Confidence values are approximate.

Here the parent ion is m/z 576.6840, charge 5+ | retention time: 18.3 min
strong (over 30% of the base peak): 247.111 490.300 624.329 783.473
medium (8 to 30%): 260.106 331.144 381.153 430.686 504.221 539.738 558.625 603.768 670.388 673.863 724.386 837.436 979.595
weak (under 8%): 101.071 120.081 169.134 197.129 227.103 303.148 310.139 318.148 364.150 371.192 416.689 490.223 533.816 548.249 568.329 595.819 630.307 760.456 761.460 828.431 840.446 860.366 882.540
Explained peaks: 595.819: y11++, 624.329: y12++ +G, 673.863: y13++ +V, 724.386: y14++ +T, 837.436: y16++ +PE, 558.625: y16+++, 381.153: b7++, 860.366: b8+ +V, 430.686: b8++, 504.221: b9++ +F, 539.738: b10++ +A, 603.768: b11++ +Q, 828.431: y16-H2O++, 101.071: Imm-Q, 120.081: Imm-F
Leading candidate: HEQHGGDVFAQPETVGGASEGPFNKRK
Probability: 90%
Molecular formula: C124H187N39O41
Monoisotopic mass: 2878.3747 Da
Error: +3.1 ppm
Backbone bonds with an ion: 9 of 26
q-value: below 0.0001
Species: Akkermansia muciniphila
Residues the ladder does not order: H1-D7, P12-E13, G17-K27
Probable co-eluting peptide: SSPVISVSHLK/2 at m/z 577.33, with 371.192: b4+, 670.388: y6+, 783.473: y7+, 882.540: y8+, 979.595: y9+

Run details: Sampled organism(s): Akkermansia muciniphila ATCC BAA-835. Experimental condition: strain: MucT (ATCC BAA-835); material: cells; medium: basal medium; treatment: vehicle control; time: 21 h. The protein sample was treated with trypsin for digestion. Mass spectrometer Orbitrap Exploris 480, fragmentation HCD.